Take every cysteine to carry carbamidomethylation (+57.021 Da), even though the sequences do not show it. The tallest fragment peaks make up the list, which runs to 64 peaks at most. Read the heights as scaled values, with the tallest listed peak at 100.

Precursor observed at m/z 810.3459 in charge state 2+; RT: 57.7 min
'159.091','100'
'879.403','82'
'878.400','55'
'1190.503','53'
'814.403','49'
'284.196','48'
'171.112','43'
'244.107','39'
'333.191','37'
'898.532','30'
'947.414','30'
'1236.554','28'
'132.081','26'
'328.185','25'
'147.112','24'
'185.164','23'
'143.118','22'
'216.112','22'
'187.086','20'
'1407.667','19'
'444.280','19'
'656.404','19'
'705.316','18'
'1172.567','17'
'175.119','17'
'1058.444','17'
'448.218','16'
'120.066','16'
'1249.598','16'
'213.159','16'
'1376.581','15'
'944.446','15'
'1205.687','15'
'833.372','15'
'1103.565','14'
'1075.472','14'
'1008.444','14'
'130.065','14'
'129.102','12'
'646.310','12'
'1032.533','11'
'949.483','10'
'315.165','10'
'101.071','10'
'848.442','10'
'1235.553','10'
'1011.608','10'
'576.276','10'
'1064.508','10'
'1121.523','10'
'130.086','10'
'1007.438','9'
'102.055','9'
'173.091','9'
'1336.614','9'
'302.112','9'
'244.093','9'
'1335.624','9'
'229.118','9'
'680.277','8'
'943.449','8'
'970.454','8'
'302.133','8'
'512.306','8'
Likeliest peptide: GWWDQNQEQDWK
Assignment confidence: very high, 99%
Lower-ranked matches: n/a
Modified residues: none; Molecular formula: C73H94N20O23; Mass error: -1.7 ppm; Share of listed intensity explained: 35%; Bonds covered: 10 of 11; From protein: 2-oxoisovalerate dehydrogenase subunit alpha (LOC116306359, A0A6P8IXV6); Order taken from the database: G1-W2
Identified fragments: 101.071 = imm(Q), 102.055 = imm(E), 129.102 = y1-H2O, 130.086 = y1-NH3, 147.112 = y1, 159.091 = imm(W), 216.112 = a2, 244.107 = b2, 333.191 = y2, 448.218 = y3, 576.276 = y4, 680.277 = y10-NH3²⁺, 705.316 = y5, 833.372 = y6, 947.414 = y7, 1058.444 = y8-NH3, 1075.472 = y8, 1190.503 = y9, 1376.581 = y10
Apparently also in the isolation window: AVLVDLEPGTM[Oxidation]DSVR (2+), giving 171.112 = b2, 175.119 = y1, 284.196 = b3, 878.400 = y8, 1007.438 = y9, 1235.553 = y11

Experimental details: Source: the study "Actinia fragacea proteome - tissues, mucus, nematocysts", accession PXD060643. The material is from Actinia fragacea. Recorded for this sample: material: nematocysts; extract: SDT buffer protein extract, trypsin digest. The digest was prepared with trypsin. For these measurements the instrument was Q Exactive HF.